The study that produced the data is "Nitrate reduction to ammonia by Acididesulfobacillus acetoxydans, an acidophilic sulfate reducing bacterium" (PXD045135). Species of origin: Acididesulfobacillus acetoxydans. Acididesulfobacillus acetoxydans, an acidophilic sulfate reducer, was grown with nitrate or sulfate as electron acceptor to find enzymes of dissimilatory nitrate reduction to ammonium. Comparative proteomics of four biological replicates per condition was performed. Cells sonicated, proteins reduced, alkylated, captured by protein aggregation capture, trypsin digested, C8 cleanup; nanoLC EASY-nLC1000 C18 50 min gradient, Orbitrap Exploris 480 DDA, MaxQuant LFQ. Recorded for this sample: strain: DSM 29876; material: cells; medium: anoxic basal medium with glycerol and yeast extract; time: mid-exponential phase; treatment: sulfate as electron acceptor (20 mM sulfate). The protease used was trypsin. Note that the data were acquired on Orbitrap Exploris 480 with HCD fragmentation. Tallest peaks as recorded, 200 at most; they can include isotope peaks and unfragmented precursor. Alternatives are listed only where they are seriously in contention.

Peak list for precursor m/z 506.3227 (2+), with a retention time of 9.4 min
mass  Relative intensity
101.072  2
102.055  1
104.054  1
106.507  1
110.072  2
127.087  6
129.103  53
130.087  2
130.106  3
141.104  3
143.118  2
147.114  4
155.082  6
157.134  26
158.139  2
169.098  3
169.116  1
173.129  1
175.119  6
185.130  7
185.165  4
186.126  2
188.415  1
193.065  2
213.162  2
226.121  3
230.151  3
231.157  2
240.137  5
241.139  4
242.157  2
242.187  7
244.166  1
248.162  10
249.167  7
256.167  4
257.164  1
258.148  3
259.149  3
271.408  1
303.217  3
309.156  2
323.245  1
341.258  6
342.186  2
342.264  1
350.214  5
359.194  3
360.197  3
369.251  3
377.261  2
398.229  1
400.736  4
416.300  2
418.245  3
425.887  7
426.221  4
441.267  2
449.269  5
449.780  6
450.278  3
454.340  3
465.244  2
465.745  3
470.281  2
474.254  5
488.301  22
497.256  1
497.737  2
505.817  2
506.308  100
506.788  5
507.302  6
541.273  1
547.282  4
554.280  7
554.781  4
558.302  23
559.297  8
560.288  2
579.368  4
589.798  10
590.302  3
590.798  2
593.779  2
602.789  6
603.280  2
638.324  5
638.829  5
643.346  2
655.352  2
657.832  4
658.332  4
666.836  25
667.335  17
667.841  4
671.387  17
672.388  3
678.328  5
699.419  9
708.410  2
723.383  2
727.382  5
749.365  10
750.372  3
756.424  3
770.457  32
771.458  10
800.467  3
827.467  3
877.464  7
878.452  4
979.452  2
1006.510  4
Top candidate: IKVLPQSAR (prob. 99%)
Modified residues: none
Elemental formula: C45H82N14O12
Calculated mass: 1010.6237 Da
Precursor mass error: +7.1 ppm
Matched intensity: 18%
Cleavages seen: 5 of 8
Protein match: Riboflavin synthase (DEACI_2502, A0A8S0VXE9)
Position in protein: 15-23
Protein's organism: Acididesulfobacillus acetoxydans
Observed mass: 1010.631 Da
Order not fixed by the main ion series: P5-A8
Interpreted peaks:
m/z 175.119: y1
m/z 558.302: y5
m/z 671.387: y6
m/z 770.457: y7
m/z 449.780: y8^2+
m/z 242.187: b2
m/z 341.258: b3
m/z 454.340: b4
m/z 541.273: y5-NH3
m/z 441.267: y8-NH3^2+
m/z 323.245: b3-H2O
m/z 101.072: immonium Q
m/z 342.264: b3 isotope
m/z 450.278: y8^2+ isotope
m/z 672.388: y6 isotope
m/z 771.458: y7 isotope
Further peaks fit a co-eluting peptide: ALGPATEKAMEDRK (3+, m/z 506.27): y1 147.114, b2 185.130, y2 303.217, y3 418.245, y4 547.282, y5 678.328, y6 749.365, y7 877.464, y8 1006.510